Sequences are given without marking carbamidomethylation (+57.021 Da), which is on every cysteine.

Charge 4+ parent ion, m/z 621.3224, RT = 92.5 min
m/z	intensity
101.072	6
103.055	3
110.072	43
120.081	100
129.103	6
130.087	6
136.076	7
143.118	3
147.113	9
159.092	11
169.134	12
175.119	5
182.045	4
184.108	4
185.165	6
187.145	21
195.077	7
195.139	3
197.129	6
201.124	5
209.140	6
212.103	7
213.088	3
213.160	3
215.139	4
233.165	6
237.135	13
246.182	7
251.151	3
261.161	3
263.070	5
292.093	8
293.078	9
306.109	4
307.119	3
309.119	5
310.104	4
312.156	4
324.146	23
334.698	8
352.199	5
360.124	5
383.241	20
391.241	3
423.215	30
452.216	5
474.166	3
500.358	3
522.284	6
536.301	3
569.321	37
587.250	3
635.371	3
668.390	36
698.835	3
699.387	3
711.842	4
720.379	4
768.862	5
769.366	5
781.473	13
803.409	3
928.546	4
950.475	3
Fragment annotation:
  110.072 immonium H
  120.081 immonium F
  129.103 y1-H2O
  130.087 y1-NH3
  147.113 y1
  159.092 immonium W
  169.134 int(PV-CO)
  184.108 a2
  185.165 int(LV-CO)
  187.145 int(TI-CO)
  195.077 b2-NH3
  197.129 int(PV)
  209.140 int(HV-CO)
  212.103 b2
  213.088 int(PD)
  213.160 int(LV)
  215.139 int(TI)
  237.135 int(HV)
  246.182 y2
  251.151 int(IH)
  261.161 y6+++
  263.070 int(DM[Oxidation])
  309.119 b3-H2O
  310.104 b3-NH3
  312.156 int(PVD)
  324.146 int(WH)
  334.698 y5++
  352.199 int(TIH)
  360.124 int(PDM[Oxidation])
  383.241 y3
  391.241 y6++
  423.215 int(VWH)
  474.166 b4
  522.284 int(VWHV)
  536.301 int(LVWH)
  569.321 y4
  587.250 b5
  668.390 y5
  698.835 b12++
  699.387 y12++
  768.862 b14-H2O++
  769.366 b14-H2O++ iso1
  781.473 y6
  928.546 y7
Suggested sequence: NPDM[Oxidation]LFTIHPVDGTFLVWHVK [secure, 99%]
Modifications: oxidation on M4; Theoretical neutral mass: 2481.2515 Da; Mass error: +3.6 ppm; Share of listed intensity explained: 85%; Bond coverage: 12 of 20; From protein: DmX-like protein 2 (DMXL2, Q8TDJ6); Location: 505-525; Species: Homo sapiens

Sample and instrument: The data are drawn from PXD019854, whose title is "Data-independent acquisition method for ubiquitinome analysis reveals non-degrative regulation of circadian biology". Source species: Homo sapiens. The sample: strain: U2OS; material: cells; treatment: MG132 (proteasome inhibitor); dose: 10 µM; time: 4 h; medium: DMEM with 10% fetal bovine serum; extract: diGly (K-ε-GG) antibody enrichment; fraction: pool P2. The proteins had been digested by trypsin. Acquired on Q Exactive with HCD.